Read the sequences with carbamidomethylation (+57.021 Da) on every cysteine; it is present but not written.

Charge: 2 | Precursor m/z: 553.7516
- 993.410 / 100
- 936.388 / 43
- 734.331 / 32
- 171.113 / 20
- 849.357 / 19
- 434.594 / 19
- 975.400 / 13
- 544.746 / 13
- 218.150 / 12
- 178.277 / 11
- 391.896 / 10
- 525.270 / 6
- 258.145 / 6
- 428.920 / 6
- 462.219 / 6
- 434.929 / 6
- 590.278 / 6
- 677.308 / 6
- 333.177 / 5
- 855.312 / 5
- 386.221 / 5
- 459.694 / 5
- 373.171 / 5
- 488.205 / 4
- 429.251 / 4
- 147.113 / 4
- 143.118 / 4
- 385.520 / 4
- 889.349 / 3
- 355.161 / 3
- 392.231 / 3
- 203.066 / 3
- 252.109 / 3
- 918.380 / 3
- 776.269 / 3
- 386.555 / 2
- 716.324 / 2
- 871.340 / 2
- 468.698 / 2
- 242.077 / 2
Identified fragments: 143.118 a2, 147.113 y1, 171.113 b2, 203.066 internal SD, 218.150 y2, 258.145 b3, 333.177 y3, 355.161 b4-18, 373.171 b4, 459.694 y9-18^2, 462.219 y4, 468.698 y9^2, 488.205 y10-18^2, 544.746 parent-18^2, 590.278 y5, 677.308 y6, 716.324 y7-18, 734.331 y7, 849.357 y8, 871.340 b9-18, 889.349 b9, 918.380 y9-18, 936.388 y9, 975.400 y10-18, 993.410 y10
Peptide: IGSDGSQEDAK
Confidence in the match: 99%
Other possibilities: -
Calculated monoisotopic mass: 1105.4887 Da | Error: -0.1 ppm | Share of listed intensity explained: 78% | Cleavages seen: 10 of 10 | From protein: Zinc finger protein 711 (ZNF711, Q9Y462)

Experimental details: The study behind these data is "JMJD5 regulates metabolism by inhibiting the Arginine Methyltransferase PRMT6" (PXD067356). The study covers Homo sapiens and Mus musculus. Experimental condition: genotype: JMJD5 wild type. Proteolysis: trypsin. The instrument in this experiment was Orbitrap Fusion Lumos; ions were fragmented by HCD.